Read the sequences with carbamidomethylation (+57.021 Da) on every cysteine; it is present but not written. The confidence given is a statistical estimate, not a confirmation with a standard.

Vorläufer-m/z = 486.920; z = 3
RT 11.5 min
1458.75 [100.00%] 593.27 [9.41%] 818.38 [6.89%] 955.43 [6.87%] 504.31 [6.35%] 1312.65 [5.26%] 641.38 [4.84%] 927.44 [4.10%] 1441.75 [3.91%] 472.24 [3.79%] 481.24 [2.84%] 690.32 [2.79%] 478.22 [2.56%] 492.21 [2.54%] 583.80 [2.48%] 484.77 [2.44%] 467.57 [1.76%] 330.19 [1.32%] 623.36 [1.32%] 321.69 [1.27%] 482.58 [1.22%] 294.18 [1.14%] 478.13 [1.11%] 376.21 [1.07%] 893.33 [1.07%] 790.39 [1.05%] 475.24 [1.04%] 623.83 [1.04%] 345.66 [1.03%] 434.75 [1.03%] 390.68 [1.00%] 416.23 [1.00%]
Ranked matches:
1. GRYDTPQHPIFK, 0.99
PTMs: none; Calculated mass: 1457.7415 Da; Bonds covered: 7 of 11; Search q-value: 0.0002; Residues the ladder does not order: G1-D4, P9-I10
Assignments: y2 = 294.18; b6²⁺ = 345.66; b8²⁺ = 478.22; prec-NH3³⁺ = 481.24; b4 = 492.21; y4 = 504.31; b5 = 593.27; y5 = 641.38; b6 = 690.32; b7 = 818.38; a8 = 927.44; b8 = 955.43; b11 = 1312.65; prec = 1458.75

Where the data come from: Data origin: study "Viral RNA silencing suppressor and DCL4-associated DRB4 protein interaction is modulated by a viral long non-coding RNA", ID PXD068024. Source organism: Nicotiana benthamiana. Experimental condition: material: leaf; treatment: TurboID-EYFP-p14 (bait); extract: streptavidin enrichment of biotinylated proteins; dose: 200 µM biotin; time: 40 h post-infiltration plus 6 h biotin; method: timsTOF Pro 2, DDA. Proteolysis: trypsin.